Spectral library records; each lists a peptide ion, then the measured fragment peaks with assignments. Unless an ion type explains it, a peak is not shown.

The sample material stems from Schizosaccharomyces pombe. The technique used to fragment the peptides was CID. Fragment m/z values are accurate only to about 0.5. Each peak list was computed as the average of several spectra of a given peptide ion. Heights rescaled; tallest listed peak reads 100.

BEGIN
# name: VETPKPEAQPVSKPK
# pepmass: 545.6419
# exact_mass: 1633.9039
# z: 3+
    229.10 | 13 b2
    328.30 | 33 y6 2+
    330.10 | 8 b3
    427.80 | 8 y8 2+
    459.30 | 16 y4
    460.40 | 5 y4 isotope
    469.80 | 15 y13 3+
    481.90 | 56 b9-H2O 2+
    492.40 | 10 y9 2+
    558.30 | 4 y5
    604.70 | 11 y11 2+
    644.50 | 9 y12-H2O 2+
    653.60 | 62 y12 2+
    655.40 | 100 y6
    656.40 | 32 y6 isotope
    703.90 | 78 y13 2+
    768.50 | 14 y14 2+
    781.40 | 3 b7
    980.60 | 12 b9
    981.50 | 4 b9 isotope
END
ID confidence: almost certain, 99%